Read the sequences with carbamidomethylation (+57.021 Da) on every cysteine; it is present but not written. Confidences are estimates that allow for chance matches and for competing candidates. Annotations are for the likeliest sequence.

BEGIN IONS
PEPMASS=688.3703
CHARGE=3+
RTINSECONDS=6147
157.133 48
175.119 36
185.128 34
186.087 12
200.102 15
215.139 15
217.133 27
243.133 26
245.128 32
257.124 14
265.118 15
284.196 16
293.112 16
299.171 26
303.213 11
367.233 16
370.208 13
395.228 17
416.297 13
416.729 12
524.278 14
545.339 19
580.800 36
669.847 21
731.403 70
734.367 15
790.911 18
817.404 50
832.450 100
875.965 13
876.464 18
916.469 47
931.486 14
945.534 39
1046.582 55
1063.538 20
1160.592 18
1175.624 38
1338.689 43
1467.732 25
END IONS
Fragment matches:
| m/z | ion |
|---|---|
| 175.119 | y1 |
| 303.213 | y2 |
| 416.297 | y3 |
| 545.339 | y4 |
| 731.403 | y6 |
| 832.450 | y7 |
| 416.729 | y7(2+) |
| 945.534 | y8 |
| 1046.582 | y9 |
| 1175.624 | y10 |
| 1338.689 | y11 |
| 669.847 | y11(2+) |
| 1467.732 | y12 |
| 734.367 | y12(2+) |
| 790.911 | y13(2+) |
| 875.965 | y15(2+) |
| 185.128 | b2 |
| 370.208 | b4 |
| 931.486 | y16-NH3(2+) |
| 157.133 | a2 |
| 186.087 | internal-QG |
| 200.102 | internal-AQ |
| 215.139 | internal-TL |
| 243.133 | internal-LE |
| 257.124 | internal-AQG |
| 265.118 | internal-EY-CO |
| 284.196 | internal-GLL |
| 293.112 | internal-EY |
| 299.171 | internal-QGL |
| 876.464 | y15(2+) iso1 |
Rank 1: LAQGLLEYETLTGEEIKR (very high)
Theoretical neutral mass: 2062.0946 Da | Protein: ATP-dependent zinc metalloprotease FtsH (ftsH, Q5LNU8) | Residues the ladder does not order: L1-A2, G13-E14

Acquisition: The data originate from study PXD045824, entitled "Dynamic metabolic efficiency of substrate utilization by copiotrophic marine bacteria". Organisms in this study: Alteromonas macleodii and Ruegeria pomeroyi DSS-3. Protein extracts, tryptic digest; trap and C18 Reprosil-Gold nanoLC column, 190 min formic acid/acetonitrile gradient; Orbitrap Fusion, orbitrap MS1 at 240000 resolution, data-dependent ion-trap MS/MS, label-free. Sample conditions: strain: DSS-3; material: cells; medium: acetate. Proteins were cut into peptides with trypsin. Spectrometer: Orbitrap Fusion.